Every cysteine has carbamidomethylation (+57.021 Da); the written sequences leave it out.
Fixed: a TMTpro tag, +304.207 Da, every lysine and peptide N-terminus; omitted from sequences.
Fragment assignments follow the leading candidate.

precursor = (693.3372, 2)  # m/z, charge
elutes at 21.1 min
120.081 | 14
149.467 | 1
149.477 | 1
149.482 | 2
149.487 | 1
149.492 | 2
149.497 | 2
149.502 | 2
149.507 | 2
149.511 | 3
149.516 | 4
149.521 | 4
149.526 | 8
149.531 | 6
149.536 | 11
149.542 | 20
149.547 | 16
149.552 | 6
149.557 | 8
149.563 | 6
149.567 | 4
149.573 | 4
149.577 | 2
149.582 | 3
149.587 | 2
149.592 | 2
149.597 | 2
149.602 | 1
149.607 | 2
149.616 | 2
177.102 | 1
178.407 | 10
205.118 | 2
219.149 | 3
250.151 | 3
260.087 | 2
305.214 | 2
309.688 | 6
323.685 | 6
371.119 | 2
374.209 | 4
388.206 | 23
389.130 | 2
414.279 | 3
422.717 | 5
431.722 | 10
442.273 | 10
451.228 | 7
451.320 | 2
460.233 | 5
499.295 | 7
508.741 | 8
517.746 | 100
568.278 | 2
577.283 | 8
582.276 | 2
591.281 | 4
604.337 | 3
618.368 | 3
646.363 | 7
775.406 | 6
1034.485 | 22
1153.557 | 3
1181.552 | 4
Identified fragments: y2+ at 205.118; b1+ at 442.273; b2+ at 499.295; b3+ at 646.363; b4+ at 775.406; b5++ at 431.722; b6++ at 460.233; b7+ at 1034.485; b7++ at 517.746; b8+ at 1181.552; b8++ at 591.281; b5-H2O++ at 422.717; b6-H2O++ at 451.228; b7-H2O++ at 508.741; b8-H2O++ at 582.276; a1+ at 414.279; a3+ at 618.368; a8+ at 1153.557; internal SGD at 260.087; internal ESGD at 389.130; imm. F at 120.081; whole tag at 305.214
Potential peptides:
1. HGFESGDFVS	99%
Molecular formula: C56[13C]7H89N13[15N]2O20
Precursor mass error: +1.1 ppm
Share of listed intensity explained: 52%
Cleavages seen: 8 of 9
Protein: Ubiquitin-like modifier-activating enzyme 1 (UBA1, P22314)
Peptide ends: one end was not made by the enzyme
Residues the ladder does not order: V9-S10

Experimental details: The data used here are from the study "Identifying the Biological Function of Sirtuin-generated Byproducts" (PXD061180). Organism(s): Homo sapiens. Sample conditions: strain: HCT116; material: cell lysate; extract: soluble fraction after 48-58 °C heat gradient; multiplexed treatments: water control, O-acetyl-ADP-ribose, ADP-ribose, nicotinamide, NAD, AMP (1 mM each). Protease used: trypsin. Peptides were fragmented with HCD and the spectra were recorded on Orbitrap Fusion Lumos.